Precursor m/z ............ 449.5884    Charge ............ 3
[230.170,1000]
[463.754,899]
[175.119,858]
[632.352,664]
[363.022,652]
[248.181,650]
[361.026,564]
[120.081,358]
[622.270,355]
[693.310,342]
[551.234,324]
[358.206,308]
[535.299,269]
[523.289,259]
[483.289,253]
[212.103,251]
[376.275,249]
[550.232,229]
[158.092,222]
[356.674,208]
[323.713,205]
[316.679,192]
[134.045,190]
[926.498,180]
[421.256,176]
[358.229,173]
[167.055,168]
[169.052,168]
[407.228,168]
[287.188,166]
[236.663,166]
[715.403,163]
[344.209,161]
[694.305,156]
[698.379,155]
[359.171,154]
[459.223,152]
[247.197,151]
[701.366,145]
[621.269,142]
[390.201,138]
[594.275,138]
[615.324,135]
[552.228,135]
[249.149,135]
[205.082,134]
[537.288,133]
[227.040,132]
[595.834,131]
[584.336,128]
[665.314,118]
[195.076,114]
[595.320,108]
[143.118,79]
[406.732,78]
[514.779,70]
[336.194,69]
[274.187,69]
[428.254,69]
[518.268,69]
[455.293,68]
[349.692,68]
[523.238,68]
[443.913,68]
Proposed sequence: [+229.1629]-RNTNPNFVR - confident, 98%
Precursor mass error: +1.2 ppm; Cleavage: one end was not made by the enzyme; Order taken from the database: R1-N4
Annotation:
120.08: Imm-F
158.09: y1-NH3
175.12: y1
230.17: cleaved tag
274.19: y2
316.68: y5++
349.69: b4-NH3++
358.21: b4++
359.17: int PNF
406.73: b5++
421.26: y3
443.91: parent-NH3+++
463.75: b6++
483.29: b2-NH3
518.27: y4-NH3
535.30: y4
537.29: b7++
584.34: b3-NH3
615.32: y5-NH3
632.35: y5
698.38: b4-NH3
715.40: b4
926.50: b6

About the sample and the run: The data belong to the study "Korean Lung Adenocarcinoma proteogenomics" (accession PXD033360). The sample was prepared from Homo sapiens. Conditions of this sample: material: lung tissue; clinical group: never-smoker lung adenocarcinoma without EGFR or ALK alteration; extract: tryptic peptides, high-pH reversed-phase fraction, global proteome; fraction: 9. Enzyme used for proteolysis: trypsin. Which instrument and fragmentation? Q Exactive and HCD.